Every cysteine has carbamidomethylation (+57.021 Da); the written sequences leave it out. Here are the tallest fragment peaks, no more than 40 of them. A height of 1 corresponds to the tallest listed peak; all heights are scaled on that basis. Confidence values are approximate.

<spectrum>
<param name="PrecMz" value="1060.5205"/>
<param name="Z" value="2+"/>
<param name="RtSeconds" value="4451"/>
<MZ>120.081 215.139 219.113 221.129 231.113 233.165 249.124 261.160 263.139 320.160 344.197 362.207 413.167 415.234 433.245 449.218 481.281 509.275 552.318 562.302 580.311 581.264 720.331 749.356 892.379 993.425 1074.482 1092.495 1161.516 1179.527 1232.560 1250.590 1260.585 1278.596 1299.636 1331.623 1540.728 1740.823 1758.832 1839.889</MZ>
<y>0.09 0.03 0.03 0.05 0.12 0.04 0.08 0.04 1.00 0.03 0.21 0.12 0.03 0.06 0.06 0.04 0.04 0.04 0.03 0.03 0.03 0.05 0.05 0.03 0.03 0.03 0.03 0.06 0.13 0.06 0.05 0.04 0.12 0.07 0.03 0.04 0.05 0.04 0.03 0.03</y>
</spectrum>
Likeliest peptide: FTLFAPDEAVAHGDTVSVPF
Match probability: 90%
Modified residues: none | Monoisotopic mass: 2119.0262 Da | Mass error: +0.1 ppm | Explained intensity: 70% | Bonds covered: 7 of 19 | Observed mass: 2119.026 Da | Residues whose order the peaks leave open: F1-T2, P6-H12, G13-S17, P19-F20
Fragment ions:
immonium F	120.081
internal-TL	215.139
internal-FA	219.113
a2	221.129
b2-H2O	231.113
internal-LF-CO	233.165
b2	249.124
internal-LF	261.160
y2	263.139
b3-H2O	344.197
b3	362.207
internal-APDE	413.167
internal-TLFA	433.245
a4	481.281
b4	509.275
a5	552.318
b5-H2O	562.302
b5	580.311
b12	1299.636
y15	1540.728
b17-H2O	1740.823
b17	1758.832
b18-H2O	1839.889

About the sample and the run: The enzyme used for digestion was trypsin. Fragment spectra were generated by HCD and measured on Orbitrap Exploris 480.